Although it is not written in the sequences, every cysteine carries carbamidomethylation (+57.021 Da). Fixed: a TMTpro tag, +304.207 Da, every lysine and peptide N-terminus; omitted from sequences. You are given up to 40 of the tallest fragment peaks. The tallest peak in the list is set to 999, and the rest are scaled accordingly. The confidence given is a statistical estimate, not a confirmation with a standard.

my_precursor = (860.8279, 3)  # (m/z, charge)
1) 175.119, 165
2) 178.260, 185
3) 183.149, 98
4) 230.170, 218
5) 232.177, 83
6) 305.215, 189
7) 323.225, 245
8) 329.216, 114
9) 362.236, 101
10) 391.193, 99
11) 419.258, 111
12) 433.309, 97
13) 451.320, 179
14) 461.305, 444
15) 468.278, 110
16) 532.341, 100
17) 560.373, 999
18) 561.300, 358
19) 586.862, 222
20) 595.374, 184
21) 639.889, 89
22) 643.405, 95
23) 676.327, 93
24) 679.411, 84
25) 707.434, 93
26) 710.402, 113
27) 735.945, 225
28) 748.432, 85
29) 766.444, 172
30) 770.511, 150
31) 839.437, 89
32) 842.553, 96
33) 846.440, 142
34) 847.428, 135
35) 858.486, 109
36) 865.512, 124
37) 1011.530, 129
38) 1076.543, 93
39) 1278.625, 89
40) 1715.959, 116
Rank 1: NLFSVPGAPDKPTVSSVTR
Reliability: 0.90
Chemical formula: C103[13C]14H192N26[15N]4O34 | Calculated monoisotopic mass: 2579.4568 Da | Explained intensity: 20% | Protein: Titin (Ttn, A2ASS6) | Measured neutral mass: 2579.462 Da | Order taken from the database: P6-D10, K11-T18
Peak assignments:
y1	175.119
intact tag	305.215
b1	419.258
b2	532.341
y9²⁺	639.889
b3	679.411
b4-H2O	748.432
b4	766.444
y14²⁺	858.486
b5	865.512
y14	1715.959

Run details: Sample organism: Mus musculus. Conditions of this sample: material: heart. Cleavage enzyme: trypsin. Spectra were recorded on Orbitrap Fusion Lumos using HCD fragmentation.